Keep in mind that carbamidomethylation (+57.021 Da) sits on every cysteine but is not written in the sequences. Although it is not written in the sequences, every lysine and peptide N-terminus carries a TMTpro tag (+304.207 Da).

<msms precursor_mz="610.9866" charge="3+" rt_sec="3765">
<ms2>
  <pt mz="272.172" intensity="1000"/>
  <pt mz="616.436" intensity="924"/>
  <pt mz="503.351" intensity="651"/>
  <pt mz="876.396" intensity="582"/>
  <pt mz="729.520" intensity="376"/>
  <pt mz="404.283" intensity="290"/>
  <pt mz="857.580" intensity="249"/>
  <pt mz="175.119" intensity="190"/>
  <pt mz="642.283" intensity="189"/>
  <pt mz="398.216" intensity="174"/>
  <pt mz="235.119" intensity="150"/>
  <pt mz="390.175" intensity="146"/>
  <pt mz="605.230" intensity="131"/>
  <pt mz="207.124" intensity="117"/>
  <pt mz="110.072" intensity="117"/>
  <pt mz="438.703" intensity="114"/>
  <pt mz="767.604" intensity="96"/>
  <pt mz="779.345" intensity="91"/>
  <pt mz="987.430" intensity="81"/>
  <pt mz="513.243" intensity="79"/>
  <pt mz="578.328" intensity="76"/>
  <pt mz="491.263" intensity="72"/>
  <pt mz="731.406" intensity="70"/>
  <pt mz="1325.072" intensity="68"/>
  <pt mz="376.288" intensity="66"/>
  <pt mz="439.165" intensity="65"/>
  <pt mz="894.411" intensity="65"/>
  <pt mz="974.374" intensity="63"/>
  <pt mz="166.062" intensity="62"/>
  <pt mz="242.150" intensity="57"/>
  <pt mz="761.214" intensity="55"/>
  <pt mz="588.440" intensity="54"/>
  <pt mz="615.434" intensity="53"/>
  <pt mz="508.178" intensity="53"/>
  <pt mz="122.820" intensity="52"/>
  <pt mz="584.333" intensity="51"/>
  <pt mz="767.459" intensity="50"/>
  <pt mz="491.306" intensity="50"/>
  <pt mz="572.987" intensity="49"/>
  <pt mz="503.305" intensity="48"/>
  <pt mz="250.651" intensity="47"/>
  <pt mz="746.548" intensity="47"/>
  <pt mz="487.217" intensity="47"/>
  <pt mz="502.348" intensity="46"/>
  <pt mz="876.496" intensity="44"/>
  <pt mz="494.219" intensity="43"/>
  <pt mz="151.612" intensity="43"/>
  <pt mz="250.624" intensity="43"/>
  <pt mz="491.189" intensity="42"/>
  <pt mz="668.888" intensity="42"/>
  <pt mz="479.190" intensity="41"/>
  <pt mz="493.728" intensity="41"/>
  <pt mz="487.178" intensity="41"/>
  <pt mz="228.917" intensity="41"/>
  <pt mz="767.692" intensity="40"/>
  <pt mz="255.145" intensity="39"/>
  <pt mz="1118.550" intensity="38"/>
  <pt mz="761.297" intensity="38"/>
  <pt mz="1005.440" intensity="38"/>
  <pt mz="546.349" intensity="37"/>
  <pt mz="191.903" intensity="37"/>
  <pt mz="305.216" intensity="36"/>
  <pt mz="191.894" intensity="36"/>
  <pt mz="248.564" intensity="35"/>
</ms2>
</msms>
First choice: VVIIQPHEDGS[+79.9663]PR
Estimated confidence: 0.99
Close rivals: none found
Intensity explained: 76% | Cleavages seen: 8 of 12 | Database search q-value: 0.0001 | Neutral mass: 1829.938 Da
What each peak is:
| m/z | ion |
|---|---|
| 272.172 | y2 |
| 616.436 | b3 |
| 503.351 | b2 |
| 876.396 | y8-H3PO4 |
| 729.520 | b4 |
| 404.283 | b1 |
| 857.580 | b5 |
| 175.119 | y1 |
| 642.283 | y6-H3PO4 |
| 398.216 | y4-H3PO4 |
| 235.119 | PH internal |
| 390.175 | y7-H3PO4++ |
| 207.124 | PH-CO internal |
| 110.072 | imm H |
| 438.703 | y8-H3PO4++ |
| 779.345 | y7-H3PO4 |
| 513.243 | y5-H3PO4 |
| 578.328 | prec-H3PO4+++ |
| 731.406 | b11-H3PO4++ |
| 376.288 | a1 |
| 974.374 | y8 |
| 242.150 | IQ internal |
| 588.440 | a3 |
| 479.190 | PHED internal |
| 255.145 | y2-NH3 |
| 546.349 | b7++ |
| 305.216 | intact tag |

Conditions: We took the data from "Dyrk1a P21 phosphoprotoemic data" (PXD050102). The origin of the sample is Mus musculus. Experimental condition: material: whole brain; time: postnatal day 21; extract: phosphopeptide immunoaffinity enrichment. The protease used was trypsin. The spectra come from Orbitrap Fusion, and fragmentation was by HCD.